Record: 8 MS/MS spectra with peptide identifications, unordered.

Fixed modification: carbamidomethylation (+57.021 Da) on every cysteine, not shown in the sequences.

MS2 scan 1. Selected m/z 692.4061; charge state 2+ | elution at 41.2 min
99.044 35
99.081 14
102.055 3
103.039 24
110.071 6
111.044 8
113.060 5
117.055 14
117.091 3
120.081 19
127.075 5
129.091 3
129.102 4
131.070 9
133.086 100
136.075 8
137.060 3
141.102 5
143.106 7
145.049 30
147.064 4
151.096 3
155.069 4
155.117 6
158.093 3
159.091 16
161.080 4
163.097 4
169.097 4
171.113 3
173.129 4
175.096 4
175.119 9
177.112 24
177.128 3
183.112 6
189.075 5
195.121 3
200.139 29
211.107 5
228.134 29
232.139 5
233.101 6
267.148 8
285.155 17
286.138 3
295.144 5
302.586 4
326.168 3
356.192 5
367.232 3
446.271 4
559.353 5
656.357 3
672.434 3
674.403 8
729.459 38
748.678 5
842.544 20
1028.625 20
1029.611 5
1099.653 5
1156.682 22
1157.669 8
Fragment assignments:
y1-NH3 158.093
imm W 159.091
y1 175.119
a2 200.139
b2-NH3 211.107
b2 228.134
y2 232.139
b3-H2O 267.148
b3 285.155
b4 356.192
y4 446.271
y5 559.353
y6 672.434
y7 729.459
y8 842.544
y9 1028.625
y10 1099.653
y11 1156.682
Peptide matches:
* NLGAWIGIITIGR | 0.99

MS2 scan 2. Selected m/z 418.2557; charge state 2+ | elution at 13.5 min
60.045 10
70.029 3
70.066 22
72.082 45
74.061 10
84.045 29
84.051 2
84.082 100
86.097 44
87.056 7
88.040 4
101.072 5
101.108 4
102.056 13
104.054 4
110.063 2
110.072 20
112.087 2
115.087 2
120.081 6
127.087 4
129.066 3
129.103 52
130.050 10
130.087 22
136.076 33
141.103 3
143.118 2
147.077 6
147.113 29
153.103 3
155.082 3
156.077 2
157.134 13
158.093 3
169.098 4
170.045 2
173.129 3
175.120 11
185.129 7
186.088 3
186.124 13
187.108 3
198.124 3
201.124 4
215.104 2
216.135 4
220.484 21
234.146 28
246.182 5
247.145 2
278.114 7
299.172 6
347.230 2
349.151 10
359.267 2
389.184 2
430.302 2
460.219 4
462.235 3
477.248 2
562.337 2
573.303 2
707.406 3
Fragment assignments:
imm V 72.082
imm K-NH3 84.082
imm L/I 86.097
imm N 87.056
a1 101.108
y1-H2O 129.103
y1-NH3 130.087
imm Y 136.076
y1 147.113
y2 246.182
internal-NAL 299.172
internal-YNA 349.151
y3 359.267
b3-NH3 389.184
y4 430.302
b4-NH3 460.219
internal-YNAL 462.235
b4 477.248
b5-NH3 573.303
y6 707.406
Peptide matches:
* KYNALVK | 0.98

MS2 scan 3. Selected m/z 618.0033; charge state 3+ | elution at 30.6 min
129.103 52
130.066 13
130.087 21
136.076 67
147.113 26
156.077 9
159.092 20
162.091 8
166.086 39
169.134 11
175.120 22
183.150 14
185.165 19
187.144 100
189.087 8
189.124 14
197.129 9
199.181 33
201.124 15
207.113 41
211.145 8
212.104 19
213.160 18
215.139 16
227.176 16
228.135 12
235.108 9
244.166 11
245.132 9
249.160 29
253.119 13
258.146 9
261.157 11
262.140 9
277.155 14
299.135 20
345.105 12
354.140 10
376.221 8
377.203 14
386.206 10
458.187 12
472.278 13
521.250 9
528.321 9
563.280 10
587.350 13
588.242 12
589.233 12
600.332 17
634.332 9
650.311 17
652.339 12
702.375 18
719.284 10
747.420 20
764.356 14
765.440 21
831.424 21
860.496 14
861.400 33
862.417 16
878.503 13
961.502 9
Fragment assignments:
y1-H2O 129.103
y2-NH3++ 130.066
y1-NH3 130.087
y1 147.113
imm W 159.092
a2 199.181
b2 227.176
y2-H2O 258.146
internal-PNS 299.135
y3 377.203
y4 563.280
y5 650.311
b7-H2O 747.420
y6 764.356
b7 765.440
b8-H2O 860.496
y7 861.400
b8 878.503
Peptide matches:
* LLINHSSLLPNSWTEK | 0.99

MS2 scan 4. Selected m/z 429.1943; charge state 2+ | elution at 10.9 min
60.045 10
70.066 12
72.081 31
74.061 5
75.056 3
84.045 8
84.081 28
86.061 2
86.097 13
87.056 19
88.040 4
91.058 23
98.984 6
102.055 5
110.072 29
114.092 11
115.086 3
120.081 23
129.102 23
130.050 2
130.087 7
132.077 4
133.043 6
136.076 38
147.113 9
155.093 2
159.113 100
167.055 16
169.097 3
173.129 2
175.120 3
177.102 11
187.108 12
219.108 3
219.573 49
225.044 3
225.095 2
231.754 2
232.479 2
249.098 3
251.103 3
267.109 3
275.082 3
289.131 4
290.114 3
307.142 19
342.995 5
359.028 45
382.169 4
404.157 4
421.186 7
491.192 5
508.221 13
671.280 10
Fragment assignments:
a1 60.045
imm V 72.081
imm K-NH3 84.081
imm N 87.056
y1-H2O 129.102
y1-NH3 130.087
imm C(cam) 133.043
imm Y 136.076
y1 147.113
a2 159.113
b2-H2O 169.097
b2 187.108
internal-YS 251.103
internal-NC 275.082
y2-H2O 289.131
y2-NH3 290.114
y2 307.142
y3-NH3 404.157
y3 421.186
y4-NH3 491.192
y4 508.221
y5 671.280
Peptide matches:
* SVYSNCK | 0.99

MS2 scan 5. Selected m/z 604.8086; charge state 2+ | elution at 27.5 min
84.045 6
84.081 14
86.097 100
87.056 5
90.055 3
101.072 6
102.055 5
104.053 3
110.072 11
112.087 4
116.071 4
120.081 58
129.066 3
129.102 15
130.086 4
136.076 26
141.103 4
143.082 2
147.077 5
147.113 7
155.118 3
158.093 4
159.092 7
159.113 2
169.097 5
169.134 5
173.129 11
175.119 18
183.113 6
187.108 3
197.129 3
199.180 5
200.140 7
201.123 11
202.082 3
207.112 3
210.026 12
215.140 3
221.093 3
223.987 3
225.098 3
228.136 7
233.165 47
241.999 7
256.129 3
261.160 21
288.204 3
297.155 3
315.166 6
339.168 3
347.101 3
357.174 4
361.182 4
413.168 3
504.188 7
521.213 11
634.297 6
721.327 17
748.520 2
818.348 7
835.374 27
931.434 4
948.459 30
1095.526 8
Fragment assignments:
imm E-H2O 84.045
imm L/I 86.097
imm N 87.056
imm E 102.055
imm R-NH3 112.087
imm F 120.081
y1-NH3 158.093
internal-SI-CO 173.129
y1 175.119
internal-SI-H2O 183.113
internal-LN-CO 200.140
internal-SI 201.123
internal-NS 202.082
internal-LN 228.136
a2 233.165
b2 261.160
internal-LNS-H2O 297.155
internal-LNS 315.166
internal-CGE 347.101
y3 361.182
y4-NH3 504.188
y4 521.213
y5 634.297
y6 721.327
y7-NH3 818.348
y7 835.374
y8-NH3 931.434
y8 948.459
y9 1095.526
Peptide matches:
* IFLNSICGER | 0.99

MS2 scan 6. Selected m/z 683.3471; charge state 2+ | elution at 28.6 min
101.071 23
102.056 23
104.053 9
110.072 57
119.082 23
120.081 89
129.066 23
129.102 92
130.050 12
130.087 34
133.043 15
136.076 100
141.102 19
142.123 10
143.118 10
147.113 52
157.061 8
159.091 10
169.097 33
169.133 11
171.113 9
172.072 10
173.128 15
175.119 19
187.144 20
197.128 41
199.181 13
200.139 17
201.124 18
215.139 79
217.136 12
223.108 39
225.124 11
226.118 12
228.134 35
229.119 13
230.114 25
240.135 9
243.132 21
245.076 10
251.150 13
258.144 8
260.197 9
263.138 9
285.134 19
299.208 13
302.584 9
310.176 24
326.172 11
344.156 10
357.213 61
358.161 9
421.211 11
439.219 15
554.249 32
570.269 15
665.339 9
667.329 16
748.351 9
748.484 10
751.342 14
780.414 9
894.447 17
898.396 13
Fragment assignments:
imm Q 101.071
a1 102.056
y1-H2O 129.102
y1-NH3 130.087
imm Y 136.076
y1 147.113
a2 215.139
b2-H2O 225.124
b2 243.132
y2 310.176
b3-H2O 326.172
internal-TQN 344.156
internal-IDE 358.161
y3-H2O 421.211
y3 439.219
y4 554.249
y5 667.329
y6 780.414
Peptide matches:
* EITQNLIDEYK | 0.99

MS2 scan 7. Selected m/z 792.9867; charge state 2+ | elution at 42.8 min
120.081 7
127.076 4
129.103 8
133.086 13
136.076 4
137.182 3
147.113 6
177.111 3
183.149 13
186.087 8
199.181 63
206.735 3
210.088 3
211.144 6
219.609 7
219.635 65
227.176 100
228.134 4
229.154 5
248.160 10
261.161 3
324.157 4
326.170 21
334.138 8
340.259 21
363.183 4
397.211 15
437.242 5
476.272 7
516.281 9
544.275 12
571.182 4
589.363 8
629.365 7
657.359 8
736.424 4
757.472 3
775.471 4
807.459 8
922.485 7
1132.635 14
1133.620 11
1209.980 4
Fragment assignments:
imm F 120.081
y1-H2O 129.103
y1 147.113
internal-IP-CO 183.149
a2 199.181
internal-IP 211.144
b2 227.176
y2 248.160
internal-FL 261.161
internal-PLD 326.170
internal-DAF 334.138
b3 340.259
y3 363.183
internal-PLDA 397.211
y4 476.272
internal-PLDAF 544.275
y5 589.363
internal-PLDAFL 657.359
y6 736.424
y7 807.459
y8 922.485
y10 1132.635
Peptide matches:
* LIIIPLDAFLLDTK | 0.99

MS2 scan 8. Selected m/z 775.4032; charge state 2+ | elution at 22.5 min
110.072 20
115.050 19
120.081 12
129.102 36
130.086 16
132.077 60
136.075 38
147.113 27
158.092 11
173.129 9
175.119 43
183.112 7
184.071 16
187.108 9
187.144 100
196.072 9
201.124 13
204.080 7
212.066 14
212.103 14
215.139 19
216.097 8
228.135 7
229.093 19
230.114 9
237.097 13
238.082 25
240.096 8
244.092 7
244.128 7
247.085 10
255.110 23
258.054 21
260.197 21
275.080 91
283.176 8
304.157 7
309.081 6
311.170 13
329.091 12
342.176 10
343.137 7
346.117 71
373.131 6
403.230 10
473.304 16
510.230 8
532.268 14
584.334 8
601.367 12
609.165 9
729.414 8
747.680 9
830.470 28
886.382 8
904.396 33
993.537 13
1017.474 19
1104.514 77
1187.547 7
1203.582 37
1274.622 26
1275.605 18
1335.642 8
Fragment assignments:
y1-H2O 129.102
y1-NH3 130.086
imm Y 136.075
y1 147.113
a2 187.144
b2 215.139
y2 260.197
b3-H2O 311.170
internal-LNN 342.176
internal-NNN 343.137
y4 473.304
y5-NH3 584.334
y5 601.367
y6 729.414
y7 830.470
y8 993.537
Peptide matches:
* TLNNNYTQQNVLK | 0.99

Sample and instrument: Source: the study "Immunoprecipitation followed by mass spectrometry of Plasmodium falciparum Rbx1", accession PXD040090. Material from Plasmodium falciparum 3D7 was analysed. Conditions of this sample: genotype: episomal PfRbx1-myc expression; treatment: Myc-Trap immunoprecipitation; extract: anti-Myc immunoprecipitate eluate. The protein sample was treated with trypsin for digestion. Fragment spectra were generated by HCD and measured on Q Exactive HF.